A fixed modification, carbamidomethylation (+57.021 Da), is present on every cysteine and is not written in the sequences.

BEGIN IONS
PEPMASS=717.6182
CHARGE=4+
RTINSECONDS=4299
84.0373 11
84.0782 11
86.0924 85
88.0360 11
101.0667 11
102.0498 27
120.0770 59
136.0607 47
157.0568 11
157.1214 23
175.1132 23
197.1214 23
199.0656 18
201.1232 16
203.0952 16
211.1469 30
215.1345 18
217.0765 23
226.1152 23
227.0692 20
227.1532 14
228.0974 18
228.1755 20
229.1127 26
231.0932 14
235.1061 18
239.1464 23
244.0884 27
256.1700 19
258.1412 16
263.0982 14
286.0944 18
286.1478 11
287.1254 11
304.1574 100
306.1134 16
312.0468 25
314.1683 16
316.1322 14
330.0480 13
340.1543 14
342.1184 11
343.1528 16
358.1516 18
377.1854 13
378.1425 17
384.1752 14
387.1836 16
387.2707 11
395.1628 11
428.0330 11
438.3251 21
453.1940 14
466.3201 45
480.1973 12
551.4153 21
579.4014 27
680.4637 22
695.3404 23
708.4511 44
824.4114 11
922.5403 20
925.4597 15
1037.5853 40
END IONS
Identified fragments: y1 +R at 175.1132; y2 +E at 304.1574; y5 +YLD at 695.3404; y6 +E at 824.4114; y7 +T at 925.4597; b2 +RV at 256.1700; b4 +PL at 466.3201; b5 +L at 579.4014; b6 +E at 708.4511; b8 +VD at 922.5403; b9 +D at 1037.5853; y2-H2O at 286.1478; y2-NH3 at 287.1254; b2-NH3 at 239.1464; b2-NH3++ at 120.0770; a2 at 228.1755; a4 at 438.3251
Sequence: RVPLLEVDDFALSESSAITEYLDER 90%
Modified residues: none | Monoisotopic mass: 2866.4236 Da | Error: +7.0 ppm | Explained intensity: 36% | Backbone bonds with an ion: 11 of 24 | Order not fixed by the main ion series: R1-V2, P3-L4, V7-D8, F10-I18, Y21-D23

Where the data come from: Digestion protease: trypsin.